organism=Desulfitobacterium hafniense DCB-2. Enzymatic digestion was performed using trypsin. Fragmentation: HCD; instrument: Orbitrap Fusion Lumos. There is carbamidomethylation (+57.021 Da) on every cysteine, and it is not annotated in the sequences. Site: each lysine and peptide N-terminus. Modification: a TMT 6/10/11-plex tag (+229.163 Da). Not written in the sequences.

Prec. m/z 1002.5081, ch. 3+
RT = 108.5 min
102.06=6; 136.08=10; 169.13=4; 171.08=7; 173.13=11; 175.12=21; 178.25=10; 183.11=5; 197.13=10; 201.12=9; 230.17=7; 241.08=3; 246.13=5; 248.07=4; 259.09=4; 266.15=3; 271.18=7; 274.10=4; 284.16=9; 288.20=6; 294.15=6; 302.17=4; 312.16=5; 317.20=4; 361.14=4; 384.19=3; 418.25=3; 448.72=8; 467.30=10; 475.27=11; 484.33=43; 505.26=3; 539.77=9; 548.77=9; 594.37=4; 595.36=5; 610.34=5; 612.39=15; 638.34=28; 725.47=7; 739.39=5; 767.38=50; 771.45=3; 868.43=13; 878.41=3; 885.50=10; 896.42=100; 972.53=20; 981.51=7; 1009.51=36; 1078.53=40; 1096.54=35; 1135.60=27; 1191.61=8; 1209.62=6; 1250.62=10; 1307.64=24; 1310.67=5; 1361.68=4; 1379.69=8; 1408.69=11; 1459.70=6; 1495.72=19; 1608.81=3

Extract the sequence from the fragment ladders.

The precursor at m/z 1002.5081 with charge 3+ has a neutral mass of 3004.502 Da.

The y ions, taken from the C-terminus, build up from water plus a proton (19.018):
y1 175.12: +156.10 = R
y2 288.20: +113.08 = L/I
y4 484.33: +196.13 = possibly P + V (order not shown)
y5 612.39: +128.06 = Q
y6 725.47: +113.08 = L/I
y7 885.50: +160.03 = C(+57.02)
y8 972.53: +87.03 = S
y9 1135.60: +163.07 = Y
y10 1250.62: +115.02 = D
y11 1307.64: +57.02 = G
y12 1408.69: +101.05 = T
y13 1495.72: +87.03 = S
y14 1608.81: +113.09 = L/I
Final y -> MH+: 1396.70 = residues left unassigned

b ladder, starting at 1.007 for a proton, read from the N-terminus:
b1 317.20: +316.19 = S with the terminal +229.16
b2 418.25: +101.05 = T
b3 475.27: +57.02 = G
b4 638.34: +163.07 = Y
b5 767.38: +129.04 = E
b6 896.42: +129.04 = E
b7 1009.51: +113.09 = L/I
b8 1096.54: +87.03 = S
b9 1209.62: +113.08 = L/I
b10 1310.67: +101.05 = T

Given the precursor mass, the b ion at 1310.67 and the y ion at 1608.81 break bonds that are 87.04 apart: S

Combined: STGYEELSLTSLSTGDYSCLQ[196.13 Da]LR. These steps give only the mass of each gap. Each L may be isoleucine.

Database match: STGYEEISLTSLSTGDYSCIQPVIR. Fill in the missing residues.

196.13: PV, 196.121 by calculation
The peptide's calculated mass is 3004.490 Da.

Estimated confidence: 99%
Labelled peaks: 175.12 is y1, 288.20 is y2, 484.33 is y4, 612.39 is y5, 725.47 is y6, 885.50 is y7, 972.53 is y8, 1135.60 is y9, 1250.62 is y10, 1307.64 is y11, 1408.69 is y12, 1495.72 is y13, 1608.81 is y14, 317.20 is b1, 418.25 is b2, 475.27 is b3, 638.34 is b4, 767.38 is b5, 896.42 is b6, 1009.51 is b7, 1096.54 is b8, 1209.62 is b9, 1310.67 is b10, 271.18 is y2-NH3, 467.30 is y4-NH3, 595.36 is y5-NH3, 878.41 is b6-H2O, 1078.53 is b8-H2O, 1191.61 is b9-H2O, 1379.69 is b11-H2O, 610.34 is a4, 739.39 is a5, 868.43 is a6, 981.51 is a7, 169.13 is internal PV-CO, 173.13 is internal IS-CO, 183.11 is internal IS-H2O, 197.13 is internal PV, 201.12 is internal IS, 241.08 is internal EE-H2O, 248.07 is internal SC, 259.09 is internal EE, 274.10 is internal TGD, 284.16 is internal SLT-H2O, 302.17 is internal SLT, 361.14 is internal STGD, 102.06 is immonium E, 136.08 is immonium Y, 230.17 is intact tag